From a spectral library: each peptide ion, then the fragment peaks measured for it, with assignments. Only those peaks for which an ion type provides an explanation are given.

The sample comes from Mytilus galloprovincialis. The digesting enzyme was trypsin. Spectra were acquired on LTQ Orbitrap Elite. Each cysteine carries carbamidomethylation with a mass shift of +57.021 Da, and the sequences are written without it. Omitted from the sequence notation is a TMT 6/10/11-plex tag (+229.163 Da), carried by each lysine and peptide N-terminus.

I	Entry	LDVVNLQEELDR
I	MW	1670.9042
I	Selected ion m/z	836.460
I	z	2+
#m/z | Intensität | Zuordnung
112.086 | 5 | imm. R-NH3
175.119 | 52 | y1
230.170 | 100 | intact tag
273.120 | 7 | y2-NH3
315.260 | 6 | a1
343.254 | 9 | b1
403.232 | 5 | y3
458.280 | 27 | b2
529.353 | 6 | a3
532.273 | 5 | y4
557.350 | 10 | b3
656.414 | 15 | b4
770.459 | 14 | b5
1016.497 | 10 | y8
1115.568 | 11 | y9
1214.630 | 13 | y10
1329.665 | 17 | y11
1671.901 | 19 | precursor
ID confidence: firm

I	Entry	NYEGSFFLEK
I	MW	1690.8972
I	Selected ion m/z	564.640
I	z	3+
#m/z | Intensität | Zuordnung
120.081 | 100 | imm. F
230.170 | 23 | intact tag
316.219 | 4 | a1
344.213 | 17 | b1
376.276 | 23 | y1
479.281 | 9 | a2
505.319 | 48 | y2
507.276 | 19 | b2
618.403 | 26 | y3
636.318 | 15 | b3
693.342 | 24 | b4
752.377 | 25 | a5
762.363 | 19 | b5-H2O
765.470 | 6 | y4
780.373 | 41 | b5
899.447 | 22 | a6
927.438 | 15 | b6
1046.512 | 7 | a7
1074.504 | 10 | b7
ID confidence: firm

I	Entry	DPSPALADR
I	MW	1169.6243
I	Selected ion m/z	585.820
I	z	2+
#m/z | Intensität | Zuordnung
112.087 | 3 | imm. R-NH3
141.102 | 3 | int. PA-CO
167.082 | 2 | int. PS-H2O
169.097 | 8 | int. PA
175.119 | 41 | y1
185.092 | 6 | int. PS
230.170 | 22 | intact tag
256.129 | 4 | int. SPA
273.120 | 6 | y2-NH3
282.182 | 8 | int. PAL
290.146 | 2 | y2
344.157 | 3 | y3-NH3
345.197 | 37 | b1
353.182 | 9 | int. PSPA
353.219 | 2 | int. PALA
361.183 | 3 | y3
442.251 | 4 | b2
466.265 | 3 | int. PSPAL
468.245 | 4 | int. PALAD
474.269 | 2 | y4
501.287 | 4 | a3
511.271 | 5 | b3-H2O
529.282 | 18 | b3
545.304 | 2 | y5
625.331 | 8 | y6-NH3
642.357 | 11 | y6
669.379 | 10 | a5
697.372 | 26 | b5
729.391 | 5 | y7
782.462 | 3 | a6
808.434 | 5 | y8-H2O
809.420 | 2 | y8-NH3
810.453 | 2 | b6
826.442 | 100 | y8
1170.632 | 15 | precursor
ID confidence: firm

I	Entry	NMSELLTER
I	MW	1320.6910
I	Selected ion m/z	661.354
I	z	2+
#m/z | Intensität | Zuordnung
102.055 | 11 | imm. E
112.087 | 7 | imm. R-NH3
158.092 | 13 | y1-NH3
175.119 | 75 | y1
230.170 | 79 | intact tag
287.135 | 8 | y2-NH3
304.161 | 8 | y2
316.218 | 8 | a1
330.111 | 6 | int. MSE-H2O
330.166 | 7 | int. SEL
344.213 | 22 | b1
348.123 | 7 | int. MSE
388.183 | 8 | y3-NH3
405.210 | 6 | y3
447.259 | 8 | a2
475.254 | 16 | b2
518.292 | 9 | y4
562.285 | 16 | b3
631.376 | 17 | y5
663.334 | 24 | a4
691.329 | 100 | b4
776.417 | 13 | a5
804.411 | 55 | b5
847.452 | 12 | y7
917.496 | 16 | b6
978.495 | 13 | y8
1321.693 | 23 | precursor
ID confidence: firm